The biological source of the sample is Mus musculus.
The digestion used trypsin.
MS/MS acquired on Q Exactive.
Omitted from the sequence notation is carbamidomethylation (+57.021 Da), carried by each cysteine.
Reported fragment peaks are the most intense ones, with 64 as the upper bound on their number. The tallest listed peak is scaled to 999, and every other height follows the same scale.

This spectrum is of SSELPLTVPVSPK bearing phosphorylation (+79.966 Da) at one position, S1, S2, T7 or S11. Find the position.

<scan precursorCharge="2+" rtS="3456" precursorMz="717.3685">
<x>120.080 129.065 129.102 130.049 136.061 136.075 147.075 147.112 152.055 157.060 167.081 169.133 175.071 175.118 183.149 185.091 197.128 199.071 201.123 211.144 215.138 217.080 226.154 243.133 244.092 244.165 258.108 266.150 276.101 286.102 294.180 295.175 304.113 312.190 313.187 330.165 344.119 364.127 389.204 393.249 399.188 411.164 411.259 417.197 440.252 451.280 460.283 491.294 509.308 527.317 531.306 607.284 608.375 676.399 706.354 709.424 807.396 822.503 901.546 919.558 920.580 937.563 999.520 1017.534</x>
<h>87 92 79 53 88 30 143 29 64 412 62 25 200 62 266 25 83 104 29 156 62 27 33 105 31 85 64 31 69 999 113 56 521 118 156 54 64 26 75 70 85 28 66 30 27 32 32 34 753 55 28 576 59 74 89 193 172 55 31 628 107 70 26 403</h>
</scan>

S11 bears the modification, and the peptide is SSELPLTVPVS[+79.9663]PK. S11 fits y3 at 411.164, y5 at 607.284 and y6 at 706.354; the alternative, T7, fails to. Compatible with b3 at 304.113, y5 at 607.284 and y9 at 1017.534: S11. Not compatible: S2. Putting the modification on S11 matches b3 at 304.113, y5 at 607.284 and y9 at 1017.534; putting it on S1 does not.

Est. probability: 99%
Assigned peaks: 129.102 -> y1-H2O, 147.075 -> a2, 147.112 -> y1, 157.060 -> b2-H2O, 169.133 -> int(VP-CO), 175.071 -> b2, 183.149 -> int(LP-CO), 197.128 -> int(VP), 199.071 -> int(SE-H2O), 201.123 -> int(TV), 211.144 -> int(LP), 215.138 -> int(LT), 217.080 -> int(SE), 226.154 -> y2-H2O, 243.133 -> int(EL), 244.165 -> y2, 286.102 -> b3-H2O, 294.180 -> int(PLT-H2O), 304.113 -> b3, 312.190 -> int(PLT), 313.187 -> y3-H3PO4, 330.165 -> int(SEL), 364.127 -> int(PVS[+79.9663]), 389.204 -> a4, 399.188 -> b4-H2O, 411.164 -> y3, 411.259 -> int(PLTV), 417.197 -> b4, 460.283 -> y9-H3PO4^2, 509.308 -> y5-H3PO4, 607.284 -> y5, 608.375 -> y6-H3PO4, 706.354 -> y6, 709.424 -> y7-H3PO4, 807.396 -> y7, 822.503 -> y8-H3PO4, 919.558 -> y9-H3PO4, 999.520 -> y9-H2O, 1017.534 -> y9